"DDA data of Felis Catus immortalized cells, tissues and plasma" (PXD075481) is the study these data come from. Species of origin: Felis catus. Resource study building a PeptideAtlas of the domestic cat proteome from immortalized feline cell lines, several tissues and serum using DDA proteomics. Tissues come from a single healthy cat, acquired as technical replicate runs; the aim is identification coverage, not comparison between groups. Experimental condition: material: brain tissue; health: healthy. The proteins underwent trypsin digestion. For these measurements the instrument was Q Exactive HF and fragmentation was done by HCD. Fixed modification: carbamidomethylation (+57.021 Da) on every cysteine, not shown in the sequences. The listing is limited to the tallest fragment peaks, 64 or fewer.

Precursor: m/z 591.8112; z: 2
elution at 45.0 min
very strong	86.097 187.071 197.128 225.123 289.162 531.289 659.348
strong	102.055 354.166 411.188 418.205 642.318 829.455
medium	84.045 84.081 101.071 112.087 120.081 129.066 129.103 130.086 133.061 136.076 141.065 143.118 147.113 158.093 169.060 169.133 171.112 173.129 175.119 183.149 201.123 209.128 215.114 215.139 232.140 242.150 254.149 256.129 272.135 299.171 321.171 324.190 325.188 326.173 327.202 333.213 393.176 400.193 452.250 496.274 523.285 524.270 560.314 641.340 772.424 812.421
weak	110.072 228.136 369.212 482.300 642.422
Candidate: (-17.03)-QLEGLQLEGGR
Confidence in the match: 99%
Error: +3.2 ppm | Matched intensity: 83% | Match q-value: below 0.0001 | From protein: Keratin, type II cytoskeletal 7 (KRT7, A0ABI8AL73) | Taxon: Felis catus | Observed mass: 1181.608 Da | Order taken from the database: Q1-L2
Fragment annotation:
| m/z | ion |
|---|---|
| 84.045 | a1 |
| 86.097 | Imm-L/I |
| 101.071 | Imm-Q |
| 102.055 | Imm-E |
| 112.087 | Imm-R-NH3 |
| 143.118 | int(GL-CO) |
| 158.093 | y1-NH3 |
| 169.060 | int(EG-H2O) |
| 171.112 | int(GL) |
| 175.119 | y1 |
| 187.071 | int(EG) |
| 197.128 | a2 |
| 215.114 | y2-NH3 |
| 225.123 | b2 |
| 232.140 | y2 |
| 242.150 | int(LQ) |
| 272.135 | y3-NH3 |
| 289.162 | y3 |
| 299.171 | int(GLQ) |
| 321.171 | y6-H2O²⁺ |
| 326.173 | a3 |
| 354.166 | b3 |
| 393.176 | b4-H2O |
| 400.193 | y4-H2O |
| 411.188 | b4 |
| 418.205 | y4 |
| 496.274 | a5 |
| 524.270 | b5 |
| 531.289 | y5 |
| 641.340 | y6-H2O |
| 642.318 | y6-NH3 |
| 659.348 | y6 |
| 812.421 | y8-NH3 |
| 829.455 | y8 |